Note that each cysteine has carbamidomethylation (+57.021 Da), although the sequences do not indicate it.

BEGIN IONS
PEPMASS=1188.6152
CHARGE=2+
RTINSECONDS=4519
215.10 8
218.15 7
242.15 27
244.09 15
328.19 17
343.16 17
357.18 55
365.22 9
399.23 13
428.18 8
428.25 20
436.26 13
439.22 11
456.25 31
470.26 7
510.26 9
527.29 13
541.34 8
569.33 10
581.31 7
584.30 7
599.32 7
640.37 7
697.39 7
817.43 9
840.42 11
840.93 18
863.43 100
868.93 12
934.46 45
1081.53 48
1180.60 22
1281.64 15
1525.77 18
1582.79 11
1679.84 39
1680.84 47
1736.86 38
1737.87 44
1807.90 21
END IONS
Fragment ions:
218.15 → y2+
365.22 → y3+
436.26 → y4+
863.43 → y8+
934.46 → y9+
1081.53 → y10+
1180.60 → y11+
1281.64 → y12+
1525.77 → y14+
1582.79 → y15+
1679.84 → y16+
840.42 → y16++
1736.86 → y17+
868.93 → y17++
1807.90 → y18+
242.15 → b2+
357.18 → b3+
456.25 → b4+
569.33 → b5+
640.37 → b6+
697.39 → b7+
439.22 → b4-NH3+
428.25 → a4+
541.34 → a5+
215.10 → internal DV
244.09 → internal QD
328.19 → internal DVL
343.16 → internal QDV
399.23 → internal DVLA
428.18 → internal PTNN[Deamidated]
599.32 → internal PGPFTV
840.93 → y16++ 13C
1680.84 → y16+ 13C
1737.87 → y17+ 13C
Proposed sequence: LQDVLAGPGPFTVFAPTNN[Deamidated]AFAK (75%) / LQDVLAGPGPFTVFAPTN[Deamidated]NAFAK (20%)
Positional isomers that this scan does not fully resolve.
Neutral mass: 2375.216 Da

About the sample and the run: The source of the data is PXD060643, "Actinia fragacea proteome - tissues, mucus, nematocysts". Sample: Actinia fragacea. The sample: extract: SDT buffer protein extract, trypsin digest. Enzyme used for proteolysis: trypsin. The measurements used Q Exactive HF as the mass spectrometer and HCD for fragmentation.